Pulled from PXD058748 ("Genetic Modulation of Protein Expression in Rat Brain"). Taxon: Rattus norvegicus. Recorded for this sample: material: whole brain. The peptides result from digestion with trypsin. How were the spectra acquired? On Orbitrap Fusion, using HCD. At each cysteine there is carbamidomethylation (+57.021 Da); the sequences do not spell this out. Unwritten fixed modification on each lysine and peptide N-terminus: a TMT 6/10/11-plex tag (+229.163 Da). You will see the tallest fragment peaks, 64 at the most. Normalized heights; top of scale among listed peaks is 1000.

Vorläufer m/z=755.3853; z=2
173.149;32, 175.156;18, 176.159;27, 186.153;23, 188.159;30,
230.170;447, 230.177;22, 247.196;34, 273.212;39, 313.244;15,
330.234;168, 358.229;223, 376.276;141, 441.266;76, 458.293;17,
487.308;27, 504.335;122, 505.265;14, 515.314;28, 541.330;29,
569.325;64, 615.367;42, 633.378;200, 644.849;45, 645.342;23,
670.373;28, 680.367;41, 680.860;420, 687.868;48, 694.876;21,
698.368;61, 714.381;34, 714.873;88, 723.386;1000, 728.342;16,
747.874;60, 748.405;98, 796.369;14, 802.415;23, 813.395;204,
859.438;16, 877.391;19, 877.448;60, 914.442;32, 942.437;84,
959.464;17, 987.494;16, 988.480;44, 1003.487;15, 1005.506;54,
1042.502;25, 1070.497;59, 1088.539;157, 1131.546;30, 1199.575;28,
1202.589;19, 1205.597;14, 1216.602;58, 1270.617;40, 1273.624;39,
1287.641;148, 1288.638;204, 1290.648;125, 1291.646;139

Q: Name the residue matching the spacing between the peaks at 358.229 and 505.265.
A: A gap of 147.036 fits methionine (M) with oxidation, residue mass 147.035.

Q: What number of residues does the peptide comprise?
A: Residues: 8.

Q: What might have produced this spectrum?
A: QM(+15.99)QEDEQK
Reliability: 0.99
Other possibilities: -

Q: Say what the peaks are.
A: 376.276: y1, 504.335: y2, 633.378: y3, 748.405: y4, 877.448: y5, 1005.506: y6, 358.229: b1, 505.265: b2, 877.391: b5, 487.308: y2-NH3, 615.367: y3-H2O, 859.438: y5-H2O, 987.494: y6-H2O, 988.480: y6-NH3, 1088.539: y7-CH4SO, 441.266: b2-CH4SO, 569.325: b3-CH4SO, 698.368: b4-CH4SO, 813.395: b5-CH4SO, 942.437: b6-CH4SO, 1070.497: b7-CH4SO, 330.234: a1, 723.386: parent-CH4SO(2+), 230.170: tag ion

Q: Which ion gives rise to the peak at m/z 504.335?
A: m/z: 504.335 | Ion: y2 | Description: the last 2 residues (QK), charge 1+

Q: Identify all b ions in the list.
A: b1, b2 and b5.

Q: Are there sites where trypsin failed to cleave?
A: None.